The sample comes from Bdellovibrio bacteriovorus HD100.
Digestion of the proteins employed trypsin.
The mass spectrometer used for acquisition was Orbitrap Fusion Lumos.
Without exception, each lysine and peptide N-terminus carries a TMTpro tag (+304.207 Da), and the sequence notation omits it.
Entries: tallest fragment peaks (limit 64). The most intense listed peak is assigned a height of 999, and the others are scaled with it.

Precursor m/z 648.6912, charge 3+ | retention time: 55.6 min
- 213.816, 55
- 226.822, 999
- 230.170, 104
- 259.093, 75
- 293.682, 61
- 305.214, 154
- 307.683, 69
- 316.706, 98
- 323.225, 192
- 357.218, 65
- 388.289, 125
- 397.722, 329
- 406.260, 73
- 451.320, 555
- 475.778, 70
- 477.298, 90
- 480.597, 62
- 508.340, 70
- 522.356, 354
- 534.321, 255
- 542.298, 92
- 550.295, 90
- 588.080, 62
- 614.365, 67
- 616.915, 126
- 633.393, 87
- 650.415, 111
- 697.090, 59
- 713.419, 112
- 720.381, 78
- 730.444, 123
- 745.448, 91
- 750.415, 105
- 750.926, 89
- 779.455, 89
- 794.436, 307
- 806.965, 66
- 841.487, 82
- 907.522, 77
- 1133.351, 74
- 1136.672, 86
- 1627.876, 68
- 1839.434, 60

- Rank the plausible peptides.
    TQLM(ox)LEEEQAK (99%)

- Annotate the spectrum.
  m/z 305.214: cleaved tag
m/z 406.260: b1
m/z 451.320: y1
m/z 522.356: y2
m/z 534.321: b2
m/z 633.393: y3-NH3
m/z 650.415: y3
m/z 730.444: b4-CH4SO
m/z 779.455: y4
m/z 794.436: b4
m/z 907.522: b5

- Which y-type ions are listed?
  y1, y2, y3 and y4.